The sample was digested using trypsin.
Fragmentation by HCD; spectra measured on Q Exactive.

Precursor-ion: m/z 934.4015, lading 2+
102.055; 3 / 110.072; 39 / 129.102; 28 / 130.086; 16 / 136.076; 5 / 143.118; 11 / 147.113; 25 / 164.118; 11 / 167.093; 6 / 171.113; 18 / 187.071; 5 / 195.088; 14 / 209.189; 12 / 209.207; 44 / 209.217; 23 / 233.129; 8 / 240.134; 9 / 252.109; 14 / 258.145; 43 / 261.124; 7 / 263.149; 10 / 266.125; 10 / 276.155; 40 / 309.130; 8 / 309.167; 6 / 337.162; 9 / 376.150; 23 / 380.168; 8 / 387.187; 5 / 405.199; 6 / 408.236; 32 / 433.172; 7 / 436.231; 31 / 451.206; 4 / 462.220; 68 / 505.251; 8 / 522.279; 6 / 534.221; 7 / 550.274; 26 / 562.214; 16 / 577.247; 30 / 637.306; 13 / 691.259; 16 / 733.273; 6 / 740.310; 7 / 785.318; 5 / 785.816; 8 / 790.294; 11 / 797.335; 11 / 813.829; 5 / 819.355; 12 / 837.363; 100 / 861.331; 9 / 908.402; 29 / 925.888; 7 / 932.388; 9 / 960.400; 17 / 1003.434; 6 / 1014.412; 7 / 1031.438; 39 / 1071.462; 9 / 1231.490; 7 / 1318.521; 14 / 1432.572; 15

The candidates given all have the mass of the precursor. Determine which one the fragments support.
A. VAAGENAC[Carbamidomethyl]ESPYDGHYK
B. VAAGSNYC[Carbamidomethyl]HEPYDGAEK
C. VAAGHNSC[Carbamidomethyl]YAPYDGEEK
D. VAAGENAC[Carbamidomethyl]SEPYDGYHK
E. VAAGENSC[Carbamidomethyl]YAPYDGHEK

C

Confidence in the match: high
Assignments:
mz,ion
837.363,y7+
462.220,y4+
258.145,y2-H2O+
276.155,y2+
1031.438,b10+
110.072,Imm-H
408.236,a5+
436.231,b5+
577.247,y5+
908.402,y8+
129.102,y1-H2O+
550.274,b6+
147.113,y1+
376.150,PYD internal
171.113,b2+
960.400,b9+
130.086,y1-NH3+
562.214,PYDGE internal
691.259,PYDGEE internal
1432.572,y12+
252.109,HN internal
195.088,GH internal
1318.521,y11+
637.306,b7+
819.355,y7-H2O+
143.118,a2+
797.335,b8+
266.125,AGH internal
1071.462,y9+
337.162,AAGH internal
380.168,AGHN internal
309.130,GHN internal
233.129,PY-CO internal
785.816,y13++ isotope
261.124,PY internal
1014.412,b10-NH3+
925.888,prec-NH3++
740.310,y6+
433.172,PYDG internal
1231.490,y10+
167.093,GH-CO internal
405.199,y3+
522.279,a6+
387.187,y3-H2O+
785.318,y13++
187.071,GE internal
813.829,y14++
136.076,Imm-Y
102.055,Imm-E